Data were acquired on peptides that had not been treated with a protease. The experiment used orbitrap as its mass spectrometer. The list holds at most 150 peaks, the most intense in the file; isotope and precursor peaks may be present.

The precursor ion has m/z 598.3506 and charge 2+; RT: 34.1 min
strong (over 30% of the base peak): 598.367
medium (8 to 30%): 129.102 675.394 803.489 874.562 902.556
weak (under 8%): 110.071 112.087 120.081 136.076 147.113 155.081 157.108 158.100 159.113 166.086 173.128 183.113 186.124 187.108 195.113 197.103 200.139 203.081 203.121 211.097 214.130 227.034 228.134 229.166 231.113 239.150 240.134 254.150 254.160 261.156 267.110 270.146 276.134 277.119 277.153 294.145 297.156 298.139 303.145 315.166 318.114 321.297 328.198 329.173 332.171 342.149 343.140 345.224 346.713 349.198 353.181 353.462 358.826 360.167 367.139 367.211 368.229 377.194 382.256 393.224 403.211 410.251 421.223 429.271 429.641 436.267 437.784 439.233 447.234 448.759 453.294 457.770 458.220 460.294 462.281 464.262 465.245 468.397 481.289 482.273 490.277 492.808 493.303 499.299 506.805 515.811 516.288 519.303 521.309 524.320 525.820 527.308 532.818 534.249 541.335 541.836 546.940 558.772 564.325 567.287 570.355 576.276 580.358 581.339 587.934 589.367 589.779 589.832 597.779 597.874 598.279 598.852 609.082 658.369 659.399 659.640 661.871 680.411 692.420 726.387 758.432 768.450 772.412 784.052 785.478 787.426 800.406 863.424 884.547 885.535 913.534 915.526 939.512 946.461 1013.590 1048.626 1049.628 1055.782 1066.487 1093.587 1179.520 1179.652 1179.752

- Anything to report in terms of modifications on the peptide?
  None to report.

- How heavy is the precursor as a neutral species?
  1194.687 Da [(m/z − 1.00728) × 2].

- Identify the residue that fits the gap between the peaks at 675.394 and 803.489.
  For a gap of 128.095, the match is lysine (K), with residue mass 128.095.

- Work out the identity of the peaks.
  803.489 b7+; 902.556 b8+; 675.394 b6+; 874.562 a8+; 884.547 b8-H2O+; 276.134 y2-H2O+; 277.119 y2-NH3+; 1013.590 b9-NH3+; 120.081 imm. F; 136.076 imm. Y; 785.478 b7-H2O+; 197.103 b2-NH3+; 166.086 y1+; 360.167 b3-NH3+; 214.130 b2+; 294.145 y2+; 490.277 b4+; 112.087 imm. R-NH3; 515.811 b9++; 377.194 b3+; 521.309 y4+; 589.832 p-NH3++; 462.281 a4+; 885.535 b8-NH3+; 658.369 b6-NH3+; 506.805 b9-H2O++; 349.198 a3+

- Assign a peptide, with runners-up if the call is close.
  GRYLGKKVQF
Posterior probability: 99%
Alternatives: none found

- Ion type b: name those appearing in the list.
  b2, b3, b4, b6, b7, b8 and b9.

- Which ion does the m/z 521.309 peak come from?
  The annotation at m/z 521.309 is y4+, which stands for the last 4 residues (KVQF), charge 1+.

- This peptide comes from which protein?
  RNA polymerase II elongation factor ELL (ELL, P55199), residues 153 to 162.

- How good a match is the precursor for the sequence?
  The m/z calculates to 598.3509, so the error is -0.6 ppm.